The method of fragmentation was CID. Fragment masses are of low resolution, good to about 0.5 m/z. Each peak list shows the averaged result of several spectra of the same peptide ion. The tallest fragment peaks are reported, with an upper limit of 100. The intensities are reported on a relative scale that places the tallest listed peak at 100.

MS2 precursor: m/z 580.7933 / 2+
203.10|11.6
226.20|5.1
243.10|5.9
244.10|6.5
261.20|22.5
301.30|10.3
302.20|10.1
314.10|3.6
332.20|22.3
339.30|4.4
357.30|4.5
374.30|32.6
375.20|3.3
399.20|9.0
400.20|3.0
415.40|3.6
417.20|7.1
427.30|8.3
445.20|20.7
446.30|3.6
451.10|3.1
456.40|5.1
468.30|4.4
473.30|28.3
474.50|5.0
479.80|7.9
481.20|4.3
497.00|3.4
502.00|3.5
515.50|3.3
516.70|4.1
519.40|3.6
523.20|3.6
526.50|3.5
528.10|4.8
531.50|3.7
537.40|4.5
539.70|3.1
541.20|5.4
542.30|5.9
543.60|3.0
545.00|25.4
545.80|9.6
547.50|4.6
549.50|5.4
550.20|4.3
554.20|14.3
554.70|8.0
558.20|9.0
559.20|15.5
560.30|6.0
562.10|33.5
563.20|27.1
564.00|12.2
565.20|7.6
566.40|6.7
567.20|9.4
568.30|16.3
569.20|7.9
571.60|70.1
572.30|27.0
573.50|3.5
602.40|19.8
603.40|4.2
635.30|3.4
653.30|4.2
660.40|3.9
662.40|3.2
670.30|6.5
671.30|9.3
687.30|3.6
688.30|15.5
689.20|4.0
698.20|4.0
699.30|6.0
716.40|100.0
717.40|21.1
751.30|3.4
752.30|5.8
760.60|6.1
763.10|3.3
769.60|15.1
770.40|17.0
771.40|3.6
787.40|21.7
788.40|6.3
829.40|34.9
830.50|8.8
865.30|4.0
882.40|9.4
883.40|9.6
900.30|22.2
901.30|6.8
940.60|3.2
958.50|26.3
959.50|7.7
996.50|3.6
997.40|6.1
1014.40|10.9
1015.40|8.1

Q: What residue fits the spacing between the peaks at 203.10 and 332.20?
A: The gap equals 129.10 and corresponds to glutamate (E), which has a residue mass of 129.04.

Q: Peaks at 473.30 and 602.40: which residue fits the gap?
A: Delta = 129.10; match: glutamate (E) (residue mass 129.04).

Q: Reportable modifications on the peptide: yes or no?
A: Negative.

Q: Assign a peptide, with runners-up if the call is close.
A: SDEINEVLNK 99%

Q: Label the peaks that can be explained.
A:
261.20	y2
374.30	y3
473.30	y4
602.40	y5
716.40	y6
829.40	y7
958.50	y8
203.10	b2
332.20	b3
445.20	b4
559.20	b5
688.30	b6
787.40	b7
900.30	b8
1014.40	b9
244.10	y2-NH3
940.60	y8-H2O
314.10	b3-H2O
541.20	b5-H2O
542.30	b5-NH3
670.30	b6-H2O
671.30	b6-NH3
770.40	b7-NH3
882.40	b8-H2O
883.40	b8-NH3
996.50	b9-H2O
997.40	b9-NH3
417.20	a4
571.60	p-H2O^2
375.20	y3 13C
446.30	b4 13C
560.30	b5 13C
603.40	y5 13C
689.20	b6 13C
717.40	y6 13C
771.40	b7-NH3 13C
788.40	b7 13C
830.50	y7 13C
901.30	b8 13C
959.50	y8 13C
1015.40	b9 13C

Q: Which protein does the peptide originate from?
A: Probable proteasome subunit alpha type-3 (SPAC13C5.01c, Q09682), residues 231 to 240.

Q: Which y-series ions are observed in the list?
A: y2, y3, y4, y5, y6, y7 and y8.